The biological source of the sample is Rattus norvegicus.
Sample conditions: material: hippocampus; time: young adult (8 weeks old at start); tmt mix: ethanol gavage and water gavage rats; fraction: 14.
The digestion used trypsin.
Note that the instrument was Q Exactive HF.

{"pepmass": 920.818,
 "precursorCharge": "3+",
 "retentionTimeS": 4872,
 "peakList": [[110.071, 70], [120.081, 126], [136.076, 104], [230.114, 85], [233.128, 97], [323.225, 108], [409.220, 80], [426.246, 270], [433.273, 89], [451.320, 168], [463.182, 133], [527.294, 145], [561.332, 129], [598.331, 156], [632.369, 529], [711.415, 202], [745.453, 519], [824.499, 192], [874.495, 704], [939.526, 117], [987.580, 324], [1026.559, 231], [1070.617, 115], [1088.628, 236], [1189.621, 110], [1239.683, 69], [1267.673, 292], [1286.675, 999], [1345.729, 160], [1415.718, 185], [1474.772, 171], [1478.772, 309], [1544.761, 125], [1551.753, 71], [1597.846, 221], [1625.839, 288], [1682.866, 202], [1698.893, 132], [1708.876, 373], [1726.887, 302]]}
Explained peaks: imm(Y) at 136.076 | TQ internal at 230.114 | y4-NH3 at 409.220 | y4 at 426.246 | b1 at 433.273 | PYSD internal at 463.182 | y5 at 527.294 | b2 at 561.332 | y6 at 598.331 | b3 at 632.369 | y7 at 711.415 | b4 at 745.453 | y8 at 824.499 | b5 at 874.495 | y9 at 939.526 | b6 at 987.580 | y10 at 1026.559 | b7-H2O at 1070.617 | b7 at 1088.628 | y11 at 1189.621 | y12 at 1286.675 | b9 at 1345.729 | y13 at 1415.718 | b10 at 1474.772 | y14 at 1544.761
Ranking:
#1 [+304.2071]-QQAIELTQEEPYSDIIATPGPR (very strong, 99%)
Monoisotopic mass: 2759.4302 Da
Intensity explained: 68%
Bonds covered: 18 of 21
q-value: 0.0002
From protein: RAD21 homolog (S. pombe) (Rad21, A0A8I6ANZ0)
Location: 610-631
Observed mass: 2759.432 Da
Stretches of unproven order: P19-R22